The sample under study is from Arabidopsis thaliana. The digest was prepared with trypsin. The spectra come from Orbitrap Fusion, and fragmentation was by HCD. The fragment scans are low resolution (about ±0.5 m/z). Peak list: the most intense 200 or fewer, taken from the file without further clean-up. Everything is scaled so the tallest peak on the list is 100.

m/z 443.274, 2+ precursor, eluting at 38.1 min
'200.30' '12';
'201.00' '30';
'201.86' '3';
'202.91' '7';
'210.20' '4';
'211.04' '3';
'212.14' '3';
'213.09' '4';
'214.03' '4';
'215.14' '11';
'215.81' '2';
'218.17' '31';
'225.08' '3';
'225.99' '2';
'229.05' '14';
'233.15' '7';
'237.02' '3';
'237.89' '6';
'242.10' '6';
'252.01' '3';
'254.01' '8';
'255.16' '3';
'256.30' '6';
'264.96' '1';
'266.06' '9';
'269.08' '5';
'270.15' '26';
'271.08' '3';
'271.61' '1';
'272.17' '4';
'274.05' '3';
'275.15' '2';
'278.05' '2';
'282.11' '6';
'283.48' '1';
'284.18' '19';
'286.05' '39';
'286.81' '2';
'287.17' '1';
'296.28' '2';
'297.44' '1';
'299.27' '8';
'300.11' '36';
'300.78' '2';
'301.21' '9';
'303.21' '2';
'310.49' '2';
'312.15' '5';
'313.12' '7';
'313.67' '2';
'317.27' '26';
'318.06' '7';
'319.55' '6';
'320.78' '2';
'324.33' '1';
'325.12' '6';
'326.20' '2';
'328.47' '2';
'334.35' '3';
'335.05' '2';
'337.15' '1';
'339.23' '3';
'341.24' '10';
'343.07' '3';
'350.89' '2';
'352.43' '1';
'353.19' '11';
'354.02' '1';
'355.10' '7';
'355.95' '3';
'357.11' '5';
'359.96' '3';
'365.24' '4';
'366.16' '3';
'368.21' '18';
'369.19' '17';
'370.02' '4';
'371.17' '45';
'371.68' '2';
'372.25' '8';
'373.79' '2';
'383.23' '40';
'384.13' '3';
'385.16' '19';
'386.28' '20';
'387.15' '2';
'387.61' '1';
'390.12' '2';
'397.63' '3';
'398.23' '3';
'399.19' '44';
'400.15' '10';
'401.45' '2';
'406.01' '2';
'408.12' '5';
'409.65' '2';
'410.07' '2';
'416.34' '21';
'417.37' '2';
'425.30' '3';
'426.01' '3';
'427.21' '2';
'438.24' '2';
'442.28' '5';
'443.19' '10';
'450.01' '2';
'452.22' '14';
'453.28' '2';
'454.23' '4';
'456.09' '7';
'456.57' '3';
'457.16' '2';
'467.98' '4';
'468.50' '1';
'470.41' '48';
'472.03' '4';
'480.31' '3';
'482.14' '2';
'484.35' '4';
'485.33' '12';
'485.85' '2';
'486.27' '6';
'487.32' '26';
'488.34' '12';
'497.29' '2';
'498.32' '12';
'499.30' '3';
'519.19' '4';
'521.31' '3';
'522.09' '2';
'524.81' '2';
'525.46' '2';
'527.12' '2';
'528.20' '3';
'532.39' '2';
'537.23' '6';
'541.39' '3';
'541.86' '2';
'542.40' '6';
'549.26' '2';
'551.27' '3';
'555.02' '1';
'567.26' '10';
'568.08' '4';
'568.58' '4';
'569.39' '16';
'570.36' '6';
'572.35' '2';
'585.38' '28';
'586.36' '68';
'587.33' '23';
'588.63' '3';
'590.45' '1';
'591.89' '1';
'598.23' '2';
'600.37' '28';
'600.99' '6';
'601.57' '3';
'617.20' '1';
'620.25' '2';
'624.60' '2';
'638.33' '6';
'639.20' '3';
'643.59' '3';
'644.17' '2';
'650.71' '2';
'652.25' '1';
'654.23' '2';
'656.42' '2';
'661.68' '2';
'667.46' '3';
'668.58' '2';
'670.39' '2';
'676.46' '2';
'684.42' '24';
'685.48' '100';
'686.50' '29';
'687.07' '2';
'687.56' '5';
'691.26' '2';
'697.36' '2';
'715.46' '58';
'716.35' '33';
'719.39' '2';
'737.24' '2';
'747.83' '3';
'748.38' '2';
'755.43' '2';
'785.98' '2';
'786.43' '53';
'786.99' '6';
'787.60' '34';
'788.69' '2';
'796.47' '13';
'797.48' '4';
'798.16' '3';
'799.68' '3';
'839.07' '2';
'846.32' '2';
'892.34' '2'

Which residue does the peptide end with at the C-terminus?
The residue is lysine (K).

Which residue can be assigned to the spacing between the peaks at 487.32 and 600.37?
The separation is 113.05, consistent with leucine or isoleucine (L/I) at residue mass 113.08.

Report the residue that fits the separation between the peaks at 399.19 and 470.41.
Peak-to-peak difference 71.22; matches alanine (A), residue mass 71.04.

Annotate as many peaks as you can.
218.17 y2
317.27 y3
416.34 y4
487.32 y5
600.37 y6
715.46 y7
786.43 y8
286.05 b3
399.19 b4
470.41 b5
569.39 b6
299.27 y3-H2O
452.22 b5-H2O
400.15 b4 M+1
417.37 y4 M+1
453.28 b5-H2O M+1
570.36 b6 M+1
716.35 y7 M+1

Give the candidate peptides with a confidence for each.
#1 VADIAVVAK (prob. 0.99)

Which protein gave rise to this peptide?
EMB2765 (AXX17_At2g35650, A0A178VV92), residues 322 to 330 (other genes whose proteins hold it: 4).

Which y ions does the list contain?
y2, y3, y4, y5, y6, y7 and y8.

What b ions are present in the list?
b3, b4, b5 and b6.

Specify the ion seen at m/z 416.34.
Ion y4 is the peak at m/z 416.34: the last 4 residues (VVAK), charge 1+.